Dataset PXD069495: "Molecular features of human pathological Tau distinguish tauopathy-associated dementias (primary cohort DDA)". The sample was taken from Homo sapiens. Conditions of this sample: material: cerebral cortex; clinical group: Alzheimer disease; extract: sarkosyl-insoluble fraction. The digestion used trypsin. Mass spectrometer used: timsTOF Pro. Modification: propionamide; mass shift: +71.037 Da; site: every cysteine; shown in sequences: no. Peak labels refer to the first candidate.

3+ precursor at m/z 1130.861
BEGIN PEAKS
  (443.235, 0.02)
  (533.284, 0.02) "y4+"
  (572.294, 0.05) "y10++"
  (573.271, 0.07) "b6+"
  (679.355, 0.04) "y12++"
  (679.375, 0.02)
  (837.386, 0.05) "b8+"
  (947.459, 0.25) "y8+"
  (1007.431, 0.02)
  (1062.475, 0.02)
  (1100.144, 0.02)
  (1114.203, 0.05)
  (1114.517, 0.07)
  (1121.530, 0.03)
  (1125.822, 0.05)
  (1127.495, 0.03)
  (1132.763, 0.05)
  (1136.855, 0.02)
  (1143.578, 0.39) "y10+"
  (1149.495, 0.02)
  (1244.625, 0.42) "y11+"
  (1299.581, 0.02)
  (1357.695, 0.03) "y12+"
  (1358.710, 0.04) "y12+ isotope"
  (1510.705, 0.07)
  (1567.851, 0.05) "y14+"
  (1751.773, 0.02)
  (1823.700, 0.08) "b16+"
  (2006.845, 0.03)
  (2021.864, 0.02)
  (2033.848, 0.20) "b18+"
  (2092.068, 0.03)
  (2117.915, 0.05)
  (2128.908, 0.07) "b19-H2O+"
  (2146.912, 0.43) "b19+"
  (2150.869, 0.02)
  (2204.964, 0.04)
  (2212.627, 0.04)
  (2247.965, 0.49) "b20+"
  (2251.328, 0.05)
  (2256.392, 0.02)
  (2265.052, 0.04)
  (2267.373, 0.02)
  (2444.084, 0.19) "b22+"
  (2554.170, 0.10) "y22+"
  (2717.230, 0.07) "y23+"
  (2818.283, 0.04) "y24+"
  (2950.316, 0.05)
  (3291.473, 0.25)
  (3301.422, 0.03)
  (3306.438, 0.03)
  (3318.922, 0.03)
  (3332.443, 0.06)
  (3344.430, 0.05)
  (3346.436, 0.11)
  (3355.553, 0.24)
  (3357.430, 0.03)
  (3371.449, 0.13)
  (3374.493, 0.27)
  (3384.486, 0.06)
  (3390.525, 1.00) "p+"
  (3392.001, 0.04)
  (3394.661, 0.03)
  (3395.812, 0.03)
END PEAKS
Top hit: AAADLMTYCDAHACEDPLITPVPTSENPFR 0.90
Modified residues: only the fixed ones
Bonds covered: 9 of 29
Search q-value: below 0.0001
Protein match: Guanine nucleotide-binding protein G(I)/G(S)/G(O) subunit gamma-3 (GNG3, P63215)
Precursor neutral mass: 3389.561 Da